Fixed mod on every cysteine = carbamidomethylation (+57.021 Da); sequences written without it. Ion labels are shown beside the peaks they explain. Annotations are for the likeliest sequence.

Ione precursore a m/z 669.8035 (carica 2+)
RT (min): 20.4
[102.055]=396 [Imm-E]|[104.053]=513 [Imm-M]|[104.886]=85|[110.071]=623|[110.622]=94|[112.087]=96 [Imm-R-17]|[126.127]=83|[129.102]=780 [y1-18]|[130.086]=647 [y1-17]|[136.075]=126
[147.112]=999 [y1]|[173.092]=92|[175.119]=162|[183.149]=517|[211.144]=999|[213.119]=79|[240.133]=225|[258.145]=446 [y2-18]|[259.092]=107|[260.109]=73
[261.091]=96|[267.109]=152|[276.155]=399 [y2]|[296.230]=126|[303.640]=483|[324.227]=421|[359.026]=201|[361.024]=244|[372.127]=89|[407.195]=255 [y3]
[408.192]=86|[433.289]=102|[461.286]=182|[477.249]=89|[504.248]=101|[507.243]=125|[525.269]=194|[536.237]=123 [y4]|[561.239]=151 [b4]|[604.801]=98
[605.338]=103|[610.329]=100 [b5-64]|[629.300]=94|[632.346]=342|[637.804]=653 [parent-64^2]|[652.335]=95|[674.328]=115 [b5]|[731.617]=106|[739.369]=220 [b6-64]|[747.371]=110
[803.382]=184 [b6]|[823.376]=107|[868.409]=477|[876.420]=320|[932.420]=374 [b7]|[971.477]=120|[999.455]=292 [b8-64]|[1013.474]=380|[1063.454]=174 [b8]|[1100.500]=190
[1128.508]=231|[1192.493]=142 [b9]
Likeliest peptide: RM(+15.99)QEIEEMEK - 99%
Error: -2.3 ppm
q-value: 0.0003
Protein match: SRSF protein kinase 1 (SRPK1, Q96SB4)
Residues: 285-294

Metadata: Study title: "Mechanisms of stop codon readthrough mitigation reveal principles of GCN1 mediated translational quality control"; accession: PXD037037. Species listed for the study: Caenorhabditis elegans and Homo sapiens. Proteins were cut into peptides with trypsin. Acquired on Q Exactive HF with HCD.